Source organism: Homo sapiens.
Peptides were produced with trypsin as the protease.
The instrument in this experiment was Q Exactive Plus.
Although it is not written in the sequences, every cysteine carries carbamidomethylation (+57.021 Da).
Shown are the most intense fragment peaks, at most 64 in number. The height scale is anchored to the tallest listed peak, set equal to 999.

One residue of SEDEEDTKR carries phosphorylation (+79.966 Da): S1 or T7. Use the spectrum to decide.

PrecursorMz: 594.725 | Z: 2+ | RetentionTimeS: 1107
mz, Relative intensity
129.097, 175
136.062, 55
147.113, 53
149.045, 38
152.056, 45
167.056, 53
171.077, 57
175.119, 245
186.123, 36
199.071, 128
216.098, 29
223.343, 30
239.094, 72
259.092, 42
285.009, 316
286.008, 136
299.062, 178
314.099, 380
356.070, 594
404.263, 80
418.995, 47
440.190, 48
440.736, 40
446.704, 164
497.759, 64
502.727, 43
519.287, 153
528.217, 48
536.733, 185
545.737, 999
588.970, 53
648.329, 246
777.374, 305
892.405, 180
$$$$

Putting the modification on S1 matches y5 at 648.329, y6 at 777.374 and y7 at 892.405; putting it on T7 does not. The peptide is S[+79.9663]EDEEDTKR; the site is S1.

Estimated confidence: 99%
Fragment assignments: {"p-98^2": 545.737, "b3-98": 314.099, "y6": 777.374, "y5": 648.329, "y1": 175.119, "y7": 892.405, "y7^2": 446.704, "y4": 519.287, "b2-98": 199.071, "y3": 404.263, "int EE": 259.092}